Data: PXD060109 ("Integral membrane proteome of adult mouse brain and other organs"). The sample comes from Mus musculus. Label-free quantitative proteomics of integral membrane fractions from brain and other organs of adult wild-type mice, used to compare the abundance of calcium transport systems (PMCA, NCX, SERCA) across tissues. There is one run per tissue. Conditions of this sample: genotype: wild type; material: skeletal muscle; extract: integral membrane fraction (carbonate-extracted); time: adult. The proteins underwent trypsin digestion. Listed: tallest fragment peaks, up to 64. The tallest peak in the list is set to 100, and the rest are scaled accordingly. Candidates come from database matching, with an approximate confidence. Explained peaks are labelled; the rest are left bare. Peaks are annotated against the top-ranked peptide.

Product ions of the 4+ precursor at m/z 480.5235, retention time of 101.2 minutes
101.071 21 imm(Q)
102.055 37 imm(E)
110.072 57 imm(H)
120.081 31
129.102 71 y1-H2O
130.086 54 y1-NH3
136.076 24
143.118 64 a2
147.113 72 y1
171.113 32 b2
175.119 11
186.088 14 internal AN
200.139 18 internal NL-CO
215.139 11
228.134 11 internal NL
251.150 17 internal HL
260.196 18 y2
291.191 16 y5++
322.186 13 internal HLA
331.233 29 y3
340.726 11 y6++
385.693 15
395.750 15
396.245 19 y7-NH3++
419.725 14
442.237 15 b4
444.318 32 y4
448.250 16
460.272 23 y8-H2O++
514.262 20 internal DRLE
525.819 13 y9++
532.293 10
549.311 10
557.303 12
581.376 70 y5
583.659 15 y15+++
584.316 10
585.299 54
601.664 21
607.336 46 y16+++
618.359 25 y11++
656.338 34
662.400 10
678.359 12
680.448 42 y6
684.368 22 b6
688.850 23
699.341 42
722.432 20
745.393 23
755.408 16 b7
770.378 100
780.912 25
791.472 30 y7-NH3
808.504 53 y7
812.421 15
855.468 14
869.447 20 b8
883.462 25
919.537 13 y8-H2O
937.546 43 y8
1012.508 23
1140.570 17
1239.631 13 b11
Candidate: VADRLEANLEQVHLALK
Confidence: secure
Modifications: none
Mass error: +0.7 ppm
Explained intensity: 63%
Bond coverage: 14 of 16
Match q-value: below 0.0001
Species: Mus musculus
Precursor neutral mass: 1918.065 Da
Order not fixed by the main ion series: D3-R4, L5-E6